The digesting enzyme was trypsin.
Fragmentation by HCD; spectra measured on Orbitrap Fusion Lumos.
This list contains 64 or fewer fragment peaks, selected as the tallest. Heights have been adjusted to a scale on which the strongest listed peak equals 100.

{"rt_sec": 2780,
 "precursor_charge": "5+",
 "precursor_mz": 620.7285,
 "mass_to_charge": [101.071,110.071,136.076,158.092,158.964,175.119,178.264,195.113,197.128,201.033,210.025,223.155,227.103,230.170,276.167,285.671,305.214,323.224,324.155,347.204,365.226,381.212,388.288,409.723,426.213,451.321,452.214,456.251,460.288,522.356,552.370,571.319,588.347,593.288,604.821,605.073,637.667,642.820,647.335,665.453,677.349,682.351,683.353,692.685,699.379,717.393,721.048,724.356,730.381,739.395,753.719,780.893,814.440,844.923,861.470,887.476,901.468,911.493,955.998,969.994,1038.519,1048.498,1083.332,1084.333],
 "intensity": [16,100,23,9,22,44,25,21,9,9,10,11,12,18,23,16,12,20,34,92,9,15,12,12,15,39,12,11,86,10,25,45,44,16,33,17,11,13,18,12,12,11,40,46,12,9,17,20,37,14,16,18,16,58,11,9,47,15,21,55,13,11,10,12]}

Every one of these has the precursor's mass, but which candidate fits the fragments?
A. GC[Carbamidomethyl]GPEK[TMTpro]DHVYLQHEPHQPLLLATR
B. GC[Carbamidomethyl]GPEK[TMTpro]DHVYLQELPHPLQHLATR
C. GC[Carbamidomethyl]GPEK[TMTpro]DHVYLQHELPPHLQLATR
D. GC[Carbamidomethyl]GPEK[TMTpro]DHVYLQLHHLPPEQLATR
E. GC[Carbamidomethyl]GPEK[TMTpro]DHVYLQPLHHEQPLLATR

Candidate D: GC[Carbamidomethyl]GPEK[TMTpro]DHVYLQLHHLPPEQLATR. Matching the b and y ions to the spectrum gives 10 for A, 10 for B, 11 for C, 20 for D and 10 for E.

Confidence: secure
Fragment assignments: y1+ at 175.119, y2+ at 276.167, y3+ at 347.204, y4+ at 460.288, y5+ at 588.347, y6+ at 717.393, y7+ at 814.440, y8+ at 911.493, y8++ at 456.251, b7+ at 1048.498, b8++ at 593.288, b9++ at 642.820, b10++ at 724.356, b11++ at 780.893, b12++ at 844.923, b13++ at 901.468, b14++ at 969.994, b15++ at 1038.519, b15+++ at 692.685, b16+++ at 730.381, y1-NH3+ at 158.092, y5-NH3+ at 571.319, y5-H2O++ at 285.671, y6-H2O+ at 699.379, int(PP) at 195.113, int(PE) at 227.103, int(PPE) at 324.155, int(PPEQ) at 452.214, Q immonium at 101.071, H immonium at 110.071, Y immonium at 136.076, tag ion at 305.214